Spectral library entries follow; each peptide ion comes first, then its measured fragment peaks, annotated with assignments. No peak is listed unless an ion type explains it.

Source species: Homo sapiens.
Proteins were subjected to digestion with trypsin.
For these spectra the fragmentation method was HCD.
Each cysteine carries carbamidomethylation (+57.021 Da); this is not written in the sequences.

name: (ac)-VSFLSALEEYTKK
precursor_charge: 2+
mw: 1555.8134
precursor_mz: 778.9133
masses: [114.091,120.081,129.102,147.113,201.123,207.115,211.108,229.118,230.150,233.164,235.109,261.160,275.208,348.191,358.176,372.179,376.186,376.255,489.271,539.318,558.293,576.301,591.324,629.333,664.864,668.362,708.375,797.404,910.487,981.523,1050.554,1068.555,1163.640,1181.640,1328.709,1415.739]
heights: [35,31,8,2,23,3,65,34,5,7,3,5,7,5,63,3,20,7,9,10,6,4,4,5,4,10,2,19,24,32,5,100,3,47,36,17]
annotation: ["a1","imm. F","y1-H2O","y1","a2","internal SF-CO","b2-H2O","b2","internal TK","internal FL-CO","internal SF","internal FL","y2","a3","b3-H2O","internal LEE","b3","y3","b4","y4","b5-H2O","b5","y10 2+","b6-H2O","y11 2+","y5","y12 2+","y6","y7","y8","y9-H2O","y9","y10-H2O","y10","y11","y12"]
Probability correct: 0.99

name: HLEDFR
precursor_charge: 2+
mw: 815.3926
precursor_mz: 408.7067
masses: [110.072,120.082,157.110,158.094,175.120,223.157,251.152,305.163,322.190,358.164,362.184,380.194,437.219,495.223,566.263,679.347]
heights: [61,8,1,5,16,28,30,10,100,1,7,2,4,11,10,20]
annotation: ["imm. H","imm. F","y1-H2O","y1-NH3","y1","a2","b2","y2-NH3","y2","internal LED","b3-H2O","b3","y3","b4","y4","y5"]
Probability correct: 0.98

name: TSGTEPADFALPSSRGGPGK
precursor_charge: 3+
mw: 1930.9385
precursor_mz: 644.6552
masses: [147.113,161.092,171.076,189.087,228.097,246.109,284.124,329.145,334.141,347.156,421.727,431.192,458.187,476.197,478.267,502.228,587.320,615.315,728.881,745.394,759.317,784.401,793.403,824.438,842.448,872.436,884.415,955.532,959.417,977.421,1026.572,1173.628,1288.663,1456.755]
heights: [3,13,4,13,10,3,15,5,4,3,15,5,7,4,4,12,10,8,44,5,3,4,4,5,100,11,3,17,3,3,14,8,5,3]
annotation: ["y1","a2","b2-H2O","b2","b3-H2O","b3","internal PAD","b4-H2O","internal ADF","b4","y9 2+","internal PADF","b5-H2O","b5","y10 2+","internal PADFA","y12 2+","internal PADFAL","y15 2+","y8","b8","y16-H2O 2+","y16 2+","y9-H2O","y9","y18 2+","b19-H2O 2+","y10","b10-H2O","b10","y11","y12","y13","y15"]
Probability correct: 0.99

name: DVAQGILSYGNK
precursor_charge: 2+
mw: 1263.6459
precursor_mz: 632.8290
masses: [101.072,129.102,130.086,136.076,143.118,147.113,171.113,186.087,187.108,200.103,215.103,223.108,244.129,251.103,257.124,261.156,286.140,299.171,301.149,318.177,471.217,481.241,568.272,681.357,794.443,851.461,962.494,1050.562]
heights: [7,24,5,11,4,9,3,3,100,15,47,4,4,5,8,8,9,5,3,18,3,19,25,21,4,22,7,5]
annotation: ["imm. Q","y1-H2O","y1-NH3","imm. Y","internal VA-CO","y1","internal VA","internal QG","a2","internal AQ","b2","internal SY-CO","y2-NH3","internal SY","internal AQG","y2","b3","internal VAQ","y3-NH3","y3","b5","y4","y5","y6","y7","y8","y9-NH3","y10"]
Probability correct: 0.99